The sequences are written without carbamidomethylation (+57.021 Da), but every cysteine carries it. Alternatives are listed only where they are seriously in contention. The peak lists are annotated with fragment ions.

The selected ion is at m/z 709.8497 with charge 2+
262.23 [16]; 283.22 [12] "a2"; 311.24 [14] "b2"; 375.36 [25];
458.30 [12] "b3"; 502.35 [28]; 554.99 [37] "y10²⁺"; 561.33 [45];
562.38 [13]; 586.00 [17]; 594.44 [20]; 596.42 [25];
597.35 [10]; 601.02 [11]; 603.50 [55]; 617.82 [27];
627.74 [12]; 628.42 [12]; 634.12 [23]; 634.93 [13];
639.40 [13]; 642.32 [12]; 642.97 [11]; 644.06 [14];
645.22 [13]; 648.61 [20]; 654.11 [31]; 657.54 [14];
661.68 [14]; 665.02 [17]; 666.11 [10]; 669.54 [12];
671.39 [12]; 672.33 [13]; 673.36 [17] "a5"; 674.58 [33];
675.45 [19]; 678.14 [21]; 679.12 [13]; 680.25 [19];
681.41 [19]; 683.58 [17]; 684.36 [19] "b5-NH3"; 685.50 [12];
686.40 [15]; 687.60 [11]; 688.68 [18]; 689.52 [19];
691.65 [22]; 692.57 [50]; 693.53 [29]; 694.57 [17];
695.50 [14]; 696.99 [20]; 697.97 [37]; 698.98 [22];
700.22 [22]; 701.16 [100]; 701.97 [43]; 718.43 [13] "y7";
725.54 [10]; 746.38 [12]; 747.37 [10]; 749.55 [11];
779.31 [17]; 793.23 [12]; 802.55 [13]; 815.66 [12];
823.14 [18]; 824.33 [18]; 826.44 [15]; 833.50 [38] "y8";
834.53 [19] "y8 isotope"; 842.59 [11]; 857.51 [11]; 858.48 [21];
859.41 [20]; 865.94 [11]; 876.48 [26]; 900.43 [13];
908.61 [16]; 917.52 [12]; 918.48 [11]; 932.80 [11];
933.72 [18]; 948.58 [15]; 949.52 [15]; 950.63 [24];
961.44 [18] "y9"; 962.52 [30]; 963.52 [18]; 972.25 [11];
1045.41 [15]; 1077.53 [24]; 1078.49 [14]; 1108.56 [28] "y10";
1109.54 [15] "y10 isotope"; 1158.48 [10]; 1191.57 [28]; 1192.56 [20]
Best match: FYFQDGTNVVTK
Certainty: 0.75

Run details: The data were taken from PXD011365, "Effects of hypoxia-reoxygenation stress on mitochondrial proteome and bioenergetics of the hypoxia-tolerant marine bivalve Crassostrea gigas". The origin of the sample is Magallana gigas. Conditions of this sample: material: gill mitochondria; extract: phosphoprotein-enriched mitochondrial proteins. Protease for the digest: trypsin. Expect fragment mass errors of up to 0.5 m/z.